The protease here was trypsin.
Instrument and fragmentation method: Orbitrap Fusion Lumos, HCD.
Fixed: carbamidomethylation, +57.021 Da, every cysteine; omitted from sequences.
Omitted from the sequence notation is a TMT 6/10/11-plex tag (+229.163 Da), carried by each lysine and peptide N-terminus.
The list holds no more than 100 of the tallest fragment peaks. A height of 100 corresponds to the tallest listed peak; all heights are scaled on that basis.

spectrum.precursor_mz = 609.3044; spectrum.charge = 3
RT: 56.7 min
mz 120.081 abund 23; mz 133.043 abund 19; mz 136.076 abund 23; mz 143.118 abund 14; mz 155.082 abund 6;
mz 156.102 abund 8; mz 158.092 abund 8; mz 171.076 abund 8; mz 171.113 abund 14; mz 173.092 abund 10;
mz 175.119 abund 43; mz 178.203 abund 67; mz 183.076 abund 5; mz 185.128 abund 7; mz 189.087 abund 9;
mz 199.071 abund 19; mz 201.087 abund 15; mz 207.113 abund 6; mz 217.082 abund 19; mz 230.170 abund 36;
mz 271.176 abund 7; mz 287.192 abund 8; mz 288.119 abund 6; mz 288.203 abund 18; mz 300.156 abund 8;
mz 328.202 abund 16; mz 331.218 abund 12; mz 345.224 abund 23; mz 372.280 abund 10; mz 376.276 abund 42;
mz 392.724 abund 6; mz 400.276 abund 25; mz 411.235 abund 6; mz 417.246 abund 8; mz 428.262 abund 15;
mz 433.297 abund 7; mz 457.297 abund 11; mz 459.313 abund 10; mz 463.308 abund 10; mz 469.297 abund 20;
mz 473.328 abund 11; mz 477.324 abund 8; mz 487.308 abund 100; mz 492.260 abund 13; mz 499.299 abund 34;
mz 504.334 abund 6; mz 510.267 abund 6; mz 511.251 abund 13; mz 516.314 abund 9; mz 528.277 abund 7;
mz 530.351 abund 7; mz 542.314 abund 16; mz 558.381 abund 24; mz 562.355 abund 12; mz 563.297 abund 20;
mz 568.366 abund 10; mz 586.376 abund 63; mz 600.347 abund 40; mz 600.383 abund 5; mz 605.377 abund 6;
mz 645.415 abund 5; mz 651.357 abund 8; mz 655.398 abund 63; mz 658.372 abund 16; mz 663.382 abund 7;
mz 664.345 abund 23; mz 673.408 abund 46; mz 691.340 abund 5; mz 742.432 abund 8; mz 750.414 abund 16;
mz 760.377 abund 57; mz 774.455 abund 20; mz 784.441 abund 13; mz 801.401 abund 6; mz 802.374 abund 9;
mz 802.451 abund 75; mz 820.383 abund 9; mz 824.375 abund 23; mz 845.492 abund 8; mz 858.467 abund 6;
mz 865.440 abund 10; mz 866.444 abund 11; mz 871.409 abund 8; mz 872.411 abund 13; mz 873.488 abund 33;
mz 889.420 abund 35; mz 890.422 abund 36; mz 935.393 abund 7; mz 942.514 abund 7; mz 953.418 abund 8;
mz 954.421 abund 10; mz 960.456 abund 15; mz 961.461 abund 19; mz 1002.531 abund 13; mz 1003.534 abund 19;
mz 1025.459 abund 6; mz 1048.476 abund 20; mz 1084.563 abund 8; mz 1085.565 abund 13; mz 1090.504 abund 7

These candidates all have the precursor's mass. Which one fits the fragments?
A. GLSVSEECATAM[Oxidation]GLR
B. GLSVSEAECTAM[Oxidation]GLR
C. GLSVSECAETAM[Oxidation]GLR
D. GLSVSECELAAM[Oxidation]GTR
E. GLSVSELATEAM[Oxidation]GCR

Option B: GLSVSEAECTAM[Oxidation]GLR.

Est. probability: 0.99
Fragment assignments: 133.04 -> imm C(cam), 158.09 -> y1-NH3, 175.12 -> y1, 230.17 -> whole tag, 271.18 -> y2-NH3, 287.19 -> b1, 288.12 -> internal SEA, 288.20 -> y2, 328.20 -> y3-NH3, 345.22 -> y3, 372.28 -> a2, 400.28 -> b2, 428.26 -> y4-CH4SO, 459.31 -> a3, 469.30 -> b3-H2O, 487.31 -> b3, 492.26 -> y4, 499.30 -> y5-CH4SO, 558.38 -> a4, 563.30 -> y5, 568.37 -> b4-H2O, 586.38 -> b4, 600.35 -> y6-CH4SO, 645.42 -> a5, 655.40 -> b5-H2O, 664.35 -> y6, 673.41 -> b5, 760.38 -> y7-CH4SO, 774.46 -> a6, 784.44 -> b6-H2O, 802.45 -> b6, 824.38 -> y7, 845.49 -> a7, 873.49 -> b7, 889.42 -> y8-CH4SO, 890.42 -> y8-CH4SO+i, 953.42 -> y8, 954.42 -> y8+i, 960.46 -> y9-CH4SO, 1002.53 -> b8